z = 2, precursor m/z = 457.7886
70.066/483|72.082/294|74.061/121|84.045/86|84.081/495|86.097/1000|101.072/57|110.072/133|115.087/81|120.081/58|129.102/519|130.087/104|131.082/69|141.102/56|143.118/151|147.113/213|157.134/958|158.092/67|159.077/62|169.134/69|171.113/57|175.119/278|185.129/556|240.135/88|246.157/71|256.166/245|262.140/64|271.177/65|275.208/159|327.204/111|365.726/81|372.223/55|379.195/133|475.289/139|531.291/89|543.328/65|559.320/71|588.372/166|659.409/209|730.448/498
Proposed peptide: ALAALAEKK (confidence 99%)
Precursor mass error: +3.3 ppm
Explained intensity: 67%
Precursor neutral mass: 913.563 Da
Identified fragments:
70.066/483 n/a|72.082/294 n/a|74.061/121 n/a|84.045/86 imm. E-H2O|84.081/495 imm. K-NH3|86.097/1000 imm. L/I|101.072/57 n/a|110.072/133 n/a|115.087/81 n/a|120.081/58 n/a|129.102/519 y1-H2O|130.087/104 y1-NH3|131.082/69 n/a|141.102/56 n/a|143.118/151 n/a|147.113/213 y1|157.134/958 a2|158.092/67 n/a|159.077/62 n/a|169.134/69 n/a|171.113/57 n/a|175.119/278 n/a|185.129/556 b2|240.135/88 n/a|246.157/71 n/a|256.166/245 b3|262.140/64 n/a|271.177/65 n/a|275.208/159 y2|327.204/111 b4|365.726/81 y7++|372.223/55 n/a|379.195/133 n/a|475.289/139 y4|531.291/89 n/a|543.328/65 n/a|559.320/71 n/a|588.372/166 y5|659.409/209 y6|730.448/498 y7

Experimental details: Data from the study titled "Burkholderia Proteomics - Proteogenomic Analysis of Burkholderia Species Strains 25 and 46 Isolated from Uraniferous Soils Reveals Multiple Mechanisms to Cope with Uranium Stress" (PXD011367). Sample source (organism): Burkholderia sp. H5.7(2011). Sample conditions: strain: SRS-46; genome: SAMN08567954; material: cells; treatment: untreated (no uranium); dose: 0 µM uranium; time: 1 day; medium: 4 M medium with 0.04% yeast extract. The enzyme used for digestion was trypsin. For these measurements the instrument was Q Exactive.